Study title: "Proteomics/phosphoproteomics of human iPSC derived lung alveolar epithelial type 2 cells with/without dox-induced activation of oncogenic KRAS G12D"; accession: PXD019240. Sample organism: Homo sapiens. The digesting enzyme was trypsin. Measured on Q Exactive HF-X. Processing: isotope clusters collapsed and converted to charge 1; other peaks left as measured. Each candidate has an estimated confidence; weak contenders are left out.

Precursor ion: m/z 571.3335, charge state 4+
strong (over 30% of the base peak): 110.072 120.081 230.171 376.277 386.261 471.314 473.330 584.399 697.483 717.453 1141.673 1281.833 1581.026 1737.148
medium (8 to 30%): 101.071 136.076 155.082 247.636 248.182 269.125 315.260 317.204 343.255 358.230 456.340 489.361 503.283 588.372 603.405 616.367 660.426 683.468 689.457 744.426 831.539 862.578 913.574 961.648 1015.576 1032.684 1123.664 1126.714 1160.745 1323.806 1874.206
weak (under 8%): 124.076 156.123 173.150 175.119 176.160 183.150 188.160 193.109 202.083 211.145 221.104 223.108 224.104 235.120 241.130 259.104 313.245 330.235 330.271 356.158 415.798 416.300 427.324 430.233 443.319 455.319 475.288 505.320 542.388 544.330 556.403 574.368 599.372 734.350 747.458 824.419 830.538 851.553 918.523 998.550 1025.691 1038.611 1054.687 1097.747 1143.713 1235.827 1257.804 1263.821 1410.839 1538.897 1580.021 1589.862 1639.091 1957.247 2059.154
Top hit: [TMT6plex]-SWLQQSYQAVK[TMT6plex]EK[TMT6plex] (secure)
Mods: a TMT 6/10/11-plex tag on the N-terminus, a TMT 6/10/11-plex tag on K11 and a TMT 6/10/11-plex tag on K13
Intensity explained: 24%
Bonds covered: 12 of 12
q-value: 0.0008
Species: Homo sapiens
Precursor neutral mass: 2281.305 Da
What each peak is:
imm. Q	101.071
imm. Y	136.076
tag ion	230.171
b1	317.204
y1	376.277
a2	475.288
b2	503.283
y2	505.320
a3	588.372
b3	616.367
b4	744.426
y3	862.578
y4	961.648
y5	1032.684
y6-NH3	1143.713
y6	1160.745
y7	1323.806
y8	1410.839
y9	1538.897